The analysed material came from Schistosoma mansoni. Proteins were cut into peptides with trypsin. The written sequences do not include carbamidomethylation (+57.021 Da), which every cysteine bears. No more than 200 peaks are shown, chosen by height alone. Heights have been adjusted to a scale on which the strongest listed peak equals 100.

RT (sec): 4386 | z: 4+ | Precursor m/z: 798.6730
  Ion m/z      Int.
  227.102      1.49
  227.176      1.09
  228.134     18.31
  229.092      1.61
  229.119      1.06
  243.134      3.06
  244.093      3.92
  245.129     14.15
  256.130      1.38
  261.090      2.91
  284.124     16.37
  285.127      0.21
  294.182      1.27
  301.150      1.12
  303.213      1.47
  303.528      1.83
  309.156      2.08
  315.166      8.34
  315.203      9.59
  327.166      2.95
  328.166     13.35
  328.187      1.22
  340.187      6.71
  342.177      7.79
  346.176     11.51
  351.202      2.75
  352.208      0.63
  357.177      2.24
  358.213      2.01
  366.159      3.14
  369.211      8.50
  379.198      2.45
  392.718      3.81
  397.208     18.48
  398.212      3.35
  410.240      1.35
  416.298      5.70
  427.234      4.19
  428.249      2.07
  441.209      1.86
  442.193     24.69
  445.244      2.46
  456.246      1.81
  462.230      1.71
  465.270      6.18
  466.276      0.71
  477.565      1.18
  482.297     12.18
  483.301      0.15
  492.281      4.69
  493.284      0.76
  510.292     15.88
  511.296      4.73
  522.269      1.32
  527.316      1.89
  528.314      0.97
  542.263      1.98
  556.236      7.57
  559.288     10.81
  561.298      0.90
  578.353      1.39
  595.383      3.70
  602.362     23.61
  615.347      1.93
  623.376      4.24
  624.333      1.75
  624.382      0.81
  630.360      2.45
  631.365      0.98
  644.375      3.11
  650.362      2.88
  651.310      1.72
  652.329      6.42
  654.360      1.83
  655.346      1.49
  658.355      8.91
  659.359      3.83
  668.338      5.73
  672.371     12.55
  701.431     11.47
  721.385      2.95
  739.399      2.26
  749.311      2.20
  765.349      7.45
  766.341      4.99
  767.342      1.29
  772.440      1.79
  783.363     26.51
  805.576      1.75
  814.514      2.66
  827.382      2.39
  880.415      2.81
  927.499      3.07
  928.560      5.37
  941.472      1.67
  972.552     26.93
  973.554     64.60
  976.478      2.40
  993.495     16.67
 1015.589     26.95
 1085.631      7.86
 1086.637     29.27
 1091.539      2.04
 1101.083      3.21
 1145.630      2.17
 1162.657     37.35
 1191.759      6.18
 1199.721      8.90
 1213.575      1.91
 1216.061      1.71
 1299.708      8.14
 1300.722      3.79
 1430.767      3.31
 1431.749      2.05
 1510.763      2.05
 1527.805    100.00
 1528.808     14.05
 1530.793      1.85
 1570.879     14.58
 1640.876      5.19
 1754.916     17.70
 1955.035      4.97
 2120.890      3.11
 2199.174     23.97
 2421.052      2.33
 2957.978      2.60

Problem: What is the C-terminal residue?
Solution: Arginine, written R.

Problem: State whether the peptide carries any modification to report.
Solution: No, none to report.

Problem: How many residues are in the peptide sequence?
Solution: Number of residues: 28.

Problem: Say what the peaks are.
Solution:
228.134 → b2+
229.092 → NN internal
243.134 → EI internal
244.093 → QD internal
245.129 → PF internal
303.213 → y2+
309.156 → PTQ-H2O internal
315.166 → TVN internal
327.166 → PTQ internal
328.166 → PFT-H2O internal
342.177 → b3+
346.176 → PFT internal
358.213 → LPF internal
366.159 → PMH internal
416.298 → y3+
428.249 → TVNL internal
441.209 → NPTQ internal
442.193 → PTQD internal
445.244 → PFTV internal
522.269 → b5-H2O+
559.288 → PFTVN internal
602.362 → y5+
650.362 → y11++
651.310 → b6-NH3+
652.329 → PTQDPL internal
668.338 → b6+
672.371 → PFTVNL internal
701.431 → y6+
765.349 → b7-H2O+
766.341 → b7-NH3+
767.342 → b7-NH3+ isotope
783.363 → b7+
814.514 → y7+
880.415 → b8+
927.499 → y16++
928.560 → y8+
976.478 → b9-NH3+
993.495 → b9+
1015.589 → y9+
1145.630 → y10-NH3+
1162.657 → y10+
1299.708 → y11+
1300.722 → y11+ isotope
1430.767 → y12+
1527.805 → y13+
1528.808 → y13+ isotope
1530.793 → y27-H2O++
2199.174 → y19+

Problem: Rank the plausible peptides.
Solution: INNPTQDPLPFTVNLPMHFSNLVGEIKR 99%

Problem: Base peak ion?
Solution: Ion y13+ is the peak at m/z 1527.805: the last 13 residues (PMHFSNLVGEIKR), charge 1+.

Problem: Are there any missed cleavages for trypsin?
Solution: Uncut after K27; total 1.

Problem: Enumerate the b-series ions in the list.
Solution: b2, b3, b6, b7, b8 and b9.

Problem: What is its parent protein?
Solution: Putative microtubule-associated protein (A0A3Q0KMF1), residues 344 to 371 (other genes whose proteins hold it: 1).